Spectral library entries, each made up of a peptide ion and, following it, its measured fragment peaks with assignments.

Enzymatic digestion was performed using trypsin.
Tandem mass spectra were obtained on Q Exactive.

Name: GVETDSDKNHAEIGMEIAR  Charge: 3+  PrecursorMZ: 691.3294
BEGIN PEAKS
157.097(329) (b2)
175.119(153) (y1)
185.093(48)
195.076(48)
199.242(46)
213.088(66) (int(ET-H2O))
226.118(39)
231.098(34) (int(ET))
246.157(37) (y2)
252.109(39) (int(NH))
286.140(57) (b3)
328.115(35)
359.240(131) (y3)
488.283(108) (y4)
523.276(33)
554.271(35)
560.238(38)
619.324(121) (y5)
643.274(35)
661.282(34)
669.297(38)
676.345(967) (y6)
768.329(37)
770.341(54)
772.313(59)
789.430(720) (y7)
825.381(46)
869.379(39)
881.381(91)
884.922(34) (y16-H2O++)
899.396(34)
900.467(85) (y8-H2O)
909.375(108)
918.473(965) (y8)
927.378(62)
946.416(57) (b9)
980.402(79)
989.510(1000) (y9)
998.418(134)
1025.427(32)
1039.474(69)
1055.478(155) (a10)
1083.471(115) (b10)
1109.440(98)
1126.569(771) (y10)
1127.460(34)
1154.508(95) (b11)
1206.560(40)
1223.585(87) (y11-NH3)
1240.614(434) (y11)
1251.526(45)
1283.554(78) (b12)
1368.717(291) (y12)
1466.718(41) (y13-NH3)
1483.740(111) (y13)
1553.745(161) (y14-NH3)
1570.766(545) (y14)
1668.771(164) (y15-NH3)
1685.793(439) (y15)
1769.815(202) (y16-NH3)
1786.840(736) (y16)
1879.856(186) (b18-H2O)
1897.870(758) (b18)
1915.883(689) (y17)
END PEAKS
Estimated confidence: 0.99

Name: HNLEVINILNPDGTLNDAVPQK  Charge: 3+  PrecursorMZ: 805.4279
BEGIN PEAKS
171.149(226)
183.149(52)
199.144(172)
200.139(45) (int(NL-CO))
226.119(207) (int(PQ))
228.134(171) (int(NL))
252.109(104) (b2)
258.145(57) (y2-NH3)
260.197(79)
270.181(46)
275.171(30) (y2)
316.114(66)
341.219(62) (int(INI))
343.162(30) (int(LND))
347.184(36) (b3-H2O)
353.146(43)
372.224(801) (y3)
375.226(33)
387.166(80)
395.239(41)
471.293(52) (y4)
474.294(34)
494.236(164) (b4)
565.311(69) (a5)
593.304(492) (b5)
598.283(42) (int(PDGTLN))
637.355(53)
695.299(30)
706.390(334) (b6)
713.310(87)
724.388(189)
771.400(88) (y7)
792.435(54) (a7)
803.407(80) (b7-NH3)
820.431(1000) (b7)
831.418(34)
837.473(87)
855.424(44)
865.402(70)
883.412(129)
916.487(58) (b8-NH3)
933.518(589) (b8)
942.541(42)
943.544(88)
951.512(109)
999.476(46)
1035.510(61)
1042.554(117) (y10)
1046.595(120) (b9)
1098.581(117)
1160.639(115) (b10)
1188.591(40)
1213.615(138)
1237.624(37)
1254.631(360) (y12)
1342.654(69)
1351.656(30) (y13-NH3)
1368.662(38)
1413.685(264)
1548.653(223)
2227.546(34)
2273.390(41)
2393.653(32)
2419.854(47)
END PEAKS
Estimated confidence: 0.99